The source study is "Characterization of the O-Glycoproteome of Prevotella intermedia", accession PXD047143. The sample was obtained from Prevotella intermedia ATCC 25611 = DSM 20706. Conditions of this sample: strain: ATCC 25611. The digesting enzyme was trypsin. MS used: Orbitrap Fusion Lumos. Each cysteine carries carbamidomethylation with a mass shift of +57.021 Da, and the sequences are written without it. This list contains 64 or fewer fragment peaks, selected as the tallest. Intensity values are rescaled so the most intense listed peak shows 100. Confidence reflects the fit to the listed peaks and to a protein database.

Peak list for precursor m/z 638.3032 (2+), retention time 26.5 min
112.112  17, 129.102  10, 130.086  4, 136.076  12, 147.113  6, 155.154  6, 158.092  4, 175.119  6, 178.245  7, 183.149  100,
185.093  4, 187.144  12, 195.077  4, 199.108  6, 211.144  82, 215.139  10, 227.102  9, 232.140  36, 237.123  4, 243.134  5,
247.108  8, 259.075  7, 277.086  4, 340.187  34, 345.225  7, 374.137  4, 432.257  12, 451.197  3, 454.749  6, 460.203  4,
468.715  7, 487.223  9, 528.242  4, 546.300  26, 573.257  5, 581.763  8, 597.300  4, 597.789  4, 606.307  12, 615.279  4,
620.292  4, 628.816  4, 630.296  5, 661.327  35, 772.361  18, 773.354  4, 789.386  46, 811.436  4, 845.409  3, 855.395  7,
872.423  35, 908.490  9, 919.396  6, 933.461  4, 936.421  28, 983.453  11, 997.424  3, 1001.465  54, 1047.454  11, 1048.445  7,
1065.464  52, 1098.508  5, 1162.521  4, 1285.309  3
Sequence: unassigned